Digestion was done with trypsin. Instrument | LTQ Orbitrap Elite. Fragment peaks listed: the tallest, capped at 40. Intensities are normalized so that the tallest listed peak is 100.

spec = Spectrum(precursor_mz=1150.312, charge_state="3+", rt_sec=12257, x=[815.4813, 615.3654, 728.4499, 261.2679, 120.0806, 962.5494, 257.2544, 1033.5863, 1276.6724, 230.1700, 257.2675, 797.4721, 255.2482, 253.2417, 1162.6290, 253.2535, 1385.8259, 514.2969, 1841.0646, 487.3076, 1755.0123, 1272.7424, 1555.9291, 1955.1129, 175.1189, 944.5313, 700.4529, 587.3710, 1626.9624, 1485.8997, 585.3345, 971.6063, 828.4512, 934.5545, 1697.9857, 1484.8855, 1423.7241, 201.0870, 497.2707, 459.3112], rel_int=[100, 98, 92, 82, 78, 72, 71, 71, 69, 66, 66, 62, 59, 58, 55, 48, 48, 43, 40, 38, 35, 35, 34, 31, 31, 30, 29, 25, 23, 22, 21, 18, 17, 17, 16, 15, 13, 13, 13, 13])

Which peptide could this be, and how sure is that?
#1 (ac)-SK(tmt)QLSFAENFALSGAAAVISK(tmt)TAAAPIER - 0.98

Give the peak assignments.
Imm-F: 120.0806
y1: 175.1189
int. AE: 201.0870
intact tag: 230.1700
a2: 459.3112
b2: 487.3076
y4-NH3: 497.2707
y4: 514.2969
y5: 585.3345
a3: 587.3710
b3: 615.3654
a4: 700.4529
b4: 728.4499
b5-H2O: 797.4721
b5: 815.4813
y8: 828.4512
a6: 934.5545
b6-H2O: 944.5313
b6: 962.5494
b7: 1033.5863
b8: 1162.6290
y10: 1272.7424
b9: 1276.6724
y11: 1385.8259
b10: 1423.7241
y12: 1484.8855
y12+i: 1485.8997
y13: 1555.9291
y14: 1626.9624
y15: 1697.9857
y16: 1755.0123

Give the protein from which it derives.
ADP/ATP translocase (MGAL_10B012675, A0A8B6GV47), residues 2 to 30.